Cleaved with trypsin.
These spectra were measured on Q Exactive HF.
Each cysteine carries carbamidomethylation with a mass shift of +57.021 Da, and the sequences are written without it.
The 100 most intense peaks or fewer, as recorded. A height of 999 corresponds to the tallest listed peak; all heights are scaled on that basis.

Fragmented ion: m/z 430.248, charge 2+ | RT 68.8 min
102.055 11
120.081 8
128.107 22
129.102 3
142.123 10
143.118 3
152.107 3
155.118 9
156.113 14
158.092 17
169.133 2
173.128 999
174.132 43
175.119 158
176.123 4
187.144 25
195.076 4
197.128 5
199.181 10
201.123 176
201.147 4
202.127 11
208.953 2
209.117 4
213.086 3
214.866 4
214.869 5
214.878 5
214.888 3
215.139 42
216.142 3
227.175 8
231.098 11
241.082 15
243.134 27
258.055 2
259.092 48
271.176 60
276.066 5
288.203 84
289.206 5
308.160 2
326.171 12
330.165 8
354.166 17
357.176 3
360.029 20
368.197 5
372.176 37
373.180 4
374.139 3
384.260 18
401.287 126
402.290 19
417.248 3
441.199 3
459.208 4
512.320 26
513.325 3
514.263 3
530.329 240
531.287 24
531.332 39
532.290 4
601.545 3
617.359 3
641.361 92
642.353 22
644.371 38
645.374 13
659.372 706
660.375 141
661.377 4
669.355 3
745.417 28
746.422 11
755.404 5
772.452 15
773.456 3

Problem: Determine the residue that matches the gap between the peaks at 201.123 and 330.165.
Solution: Spacing 129.042 -> glutamate (E), residue mass 129.043.

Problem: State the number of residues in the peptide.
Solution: Residue count: 7.

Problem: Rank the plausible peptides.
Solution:
  SLEEIIR: firm

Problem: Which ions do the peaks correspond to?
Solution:
m/z 173.13: a2
m/z 659.37: y5
m/z 530.33: y4
m/z 201.12: b2
m/z 175.12: y1
m/z 660.38: y5 M+1
m/z 401.29: y3
m/z 641.36: y5-H2O
m/z 288.20: y2
m/z 271.18: y2-NH3
m/z 259.09: EE internal
m/z 174.13: a2 M+1
m/z 215.14: LE-CO internal
m/z 531.33: y4 M+1
m/z 372.18: LEE internal
m/z 243.13: LE internal
m/z 512.32: y4-H2O
m/z 402.29: y3 M+1
m/z 384.26: y3-NH3
m/z 354.17: LEE-H2O internal
m/z 158.09: y1-NH3
m/z 772.45: y6
m/z 241.08: EE-H2O internal
m/z 102.06: imm(E)
m/z 231.10: EE-CO internal
m/z 202.13: b2 M+1
m/z 199.18: II-CO internal
m/z 227.18: II internal
m/z 330.17: b3
m/z 289.21: y2 M+1
m/z 373.18: LEE internal M+1
m/z 459.21: b4
m/z 176.12: y1 M+1
m/z 661.38: y5 M+2
m/z 441.20: b4-H2O
m/z 773.46: y6 M+1
m/z 513.33: y4-H2O M+1
m/z 216.14: LE-CO internal M+1

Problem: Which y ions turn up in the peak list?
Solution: y1, y2, y3, y4, y5 and y6.

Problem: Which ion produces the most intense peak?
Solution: m/z 173.128 is labelled a2, which refers to the first 2 residues (SL), charge 1+, minus CO.

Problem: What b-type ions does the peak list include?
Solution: b2, b3 and b4.